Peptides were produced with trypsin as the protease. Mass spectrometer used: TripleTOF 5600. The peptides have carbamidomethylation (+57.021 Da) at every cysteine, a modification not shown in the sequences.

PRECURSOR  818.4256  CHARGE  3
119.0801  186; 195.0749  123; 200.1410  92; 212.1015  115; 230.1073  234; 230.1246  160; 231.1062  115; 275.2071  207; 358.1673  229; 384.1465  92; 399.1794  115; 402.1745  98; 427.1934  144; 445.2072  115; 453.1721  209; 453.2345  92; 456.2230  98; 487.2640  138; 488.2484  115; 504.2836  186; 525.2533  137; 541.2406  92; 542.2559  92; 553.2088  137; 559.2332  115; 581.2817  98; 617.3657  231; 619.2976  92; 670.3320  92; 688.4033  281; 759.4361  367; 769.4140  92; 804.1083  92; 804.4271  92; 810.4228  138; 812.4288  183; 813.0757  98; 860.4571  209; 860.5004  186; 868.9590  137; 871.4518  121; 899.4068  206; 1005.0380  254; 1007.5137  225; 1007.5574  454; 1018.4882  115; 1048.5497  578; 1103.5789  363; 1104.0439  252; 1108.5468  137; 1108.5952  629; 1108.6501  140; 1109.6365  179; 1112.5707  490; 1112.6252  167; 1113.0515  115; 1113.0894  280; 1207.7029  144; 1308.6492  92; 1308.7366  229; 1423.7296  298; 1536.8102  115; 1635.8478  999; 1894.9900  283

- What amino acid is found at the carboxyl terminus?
  Lysine (K)

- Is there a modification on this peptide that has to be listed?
  No modification to report.

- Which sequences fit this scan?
  TQQSNGTLSLDTVTFTAALNDKK (prob. 0.99)

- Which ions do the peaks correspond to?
  y2 +KK = 275.2071, y4 +ND = 504.2836, y5 +L = 617.3657, y6 +A = 688.4033, y7 +A = 759.4361, y8 +T = 860.5004, y9 +F = 1007.5574, y10 +T = 1108.5952, y12 +TV = 1308.7366, y13 +D = 1423.7296, y14 +L = 1536.8102, y15 2+ +S = 812.4288, y16 2+ +L = 868.9590, y18 +GT = 1894.9900, y19 2+ +N = 1005.0380, y20 2+ +S = 1048.5497, y21 2+ +Q = 1112.5707, b3 +TQQ = 358.1673, b4 +S = 445.2072, y16-NH3 2+ = 860.4571, y21-H2O 2+ = 1103.5789, y21-NH3 2+ = 1104.0439, b2-H2O = 212.1015, b4-H2O = 427.1934, b5-H2O = 541.2406, b9-H2O = 899.4068

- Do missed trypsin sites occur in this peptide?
  Missed sites: 1, after K22.

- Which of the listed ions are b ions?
  b3 and b4.